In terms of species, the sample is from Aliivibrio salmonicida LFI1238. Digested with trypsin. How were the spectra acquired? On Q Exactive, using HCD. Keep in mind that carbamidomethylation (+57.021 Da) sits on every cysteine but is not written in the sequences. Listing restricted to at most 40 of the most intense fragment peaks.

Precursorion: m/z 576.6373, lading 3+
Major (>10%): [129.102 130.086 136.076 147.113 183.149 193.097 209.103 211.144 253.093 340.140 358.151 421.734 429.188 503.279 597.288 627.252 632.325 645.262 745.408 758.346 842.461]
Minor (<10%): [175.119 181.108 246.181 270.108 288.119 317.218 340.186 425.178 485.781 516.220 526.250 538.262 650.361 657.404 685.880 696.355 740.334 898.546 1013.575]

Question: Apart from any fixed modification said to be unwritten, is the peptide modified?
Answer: Nope.

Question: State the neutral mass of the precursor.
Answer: First m/z − 1.00728, then × 3: 1726.890 Da.

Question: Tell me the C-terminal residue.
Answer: Lysine, i.e. K.

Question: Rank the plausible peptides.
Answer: GYHASEIKPLEGEAVK, 0.99

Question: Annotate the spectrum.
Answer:
- 147.113: y1
- 246.181: y2
- 317.218: y3
- 503.279: y5
- 632.325: y6
- 745.408: y7
- 842.461: y8
- 421.734: y8++
- 485.781: y9++
- 650.361: y12++
- 685.880: y13++
- 358.151: b3
- 429.188: b4
- 516.220: b5
- 645.262: b6
- 758.346: b7
- 129.102: y1-H2O
- 130.086: y1-NH3
- 340.140: b3-H2O
- 627.252: b6-H2O
- 740.334: b7-H2O
- 193.097: a2
- 181.108: HA-CO internal
- 183.149: PL-CO internal
- 209.103: HA internal
- 211.144: PL internal
- 270.108: ASE-H2O internal
- 288.119: ASE internal
- 340.186: PLE internal
- 425.178: HASE internal
- 526.250: PLEGE internal
- 597.288: PLEGEA internal
- 136.076: immonium Y